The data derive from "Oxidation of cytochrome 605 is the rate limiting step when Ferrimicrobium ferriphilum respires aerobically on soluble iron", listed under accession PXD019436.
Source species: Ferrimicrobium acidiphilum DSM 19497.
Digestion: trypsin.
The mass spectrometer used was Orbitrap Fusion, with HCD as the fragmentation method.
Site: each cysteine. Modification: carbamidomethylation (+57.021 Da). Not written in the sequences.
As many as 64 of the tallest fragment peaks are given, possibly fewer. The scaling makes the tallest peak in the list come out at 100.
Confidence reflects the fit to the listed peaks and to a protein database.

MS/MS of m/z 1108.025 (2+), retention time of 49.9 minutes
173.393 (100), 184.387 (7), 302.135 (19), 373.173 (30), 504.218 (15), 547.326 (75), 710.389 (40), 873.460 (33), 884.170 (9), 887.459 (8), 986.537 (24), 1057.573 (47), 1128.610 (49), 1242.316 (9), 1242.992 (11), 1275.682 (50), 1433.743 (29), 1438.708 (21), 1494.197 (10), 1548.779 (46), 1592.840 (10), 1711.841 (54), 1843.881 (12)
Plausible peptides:
1. SDVAMYDSAFAALYYPW(kyn)IK: 85%
PTMs: oxidation to kynurenine on W17; Elemental formula: C105H147N21O30S; Calculated mass: 2214.0343 Da; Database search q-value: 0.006; Observed mass: 2214.035 Da; Order not shown by the fragments: S1-V3, S8-A9, P16-K19
Assigned peaks: 547.326 -> y(4), 710.389 -> y(5), 873.460 -> y(6), 986.537 -> y(7), 1057.573 -> y(8), 1128.610 -> y(9), 1275.682 -> y(10), 1433.743 -> y(12), 1548.779 -> y(13), 1711.841 -> y(14), 302.135 -> b(3), 373.173 -> b(4), 504.218 -> b(5)